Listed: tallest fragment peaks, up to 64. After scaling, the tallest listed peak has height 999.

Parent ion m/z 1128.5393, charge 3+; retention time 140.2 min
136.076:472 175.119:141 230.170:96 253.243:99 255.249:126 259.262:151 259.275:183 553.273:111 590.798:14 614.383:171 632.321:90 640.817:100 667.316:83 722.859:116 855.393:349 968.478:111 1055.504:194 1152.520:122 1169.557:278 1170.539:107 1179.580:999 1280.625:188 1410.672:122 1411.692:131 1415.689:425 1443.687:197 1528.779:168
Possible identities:
#1 [TMT6plex]-RLDAYSEDTYINMGDQLNSISTNSYQR, highly likely
Modifications: a TMT 6/10/11-plex tag on the N-terminus
Formula: C140[13C]4H224N39[15N]O52S
Error: +0.7 ppm
Intensity explained: 78%
Backbone bonds with an ion: 12 of 26
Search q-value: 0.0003
Observed mass: 3382.596 Da
Order taken from the database: R1-D3, A4-D8, I11-D15, Q16-L17, S21-T22, S24-Q26
Ion assignments: immonium Y = 136.076; y1 = 175.119; cleaved tag = 230.170; y4 = 553.273; b3 = 614.383; b9^2 = 640.817; y5 = 667.316; y7 = 855.393; y8 = 968.478; y9 = 1055.504; y10-NH3 = 1152.520; y10 = 1169.557; b8 = 1179.580; b9 = 1280.625; y12 = 1410.672; a10 = 1415.689; b10 = 1443.687

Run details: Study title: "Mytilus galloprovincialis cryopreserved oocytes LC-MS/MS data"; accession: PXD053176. Organism: Mytilus galloprovincialis. Digest: trypsin. Acquired on LTQ Orbitrap Elite.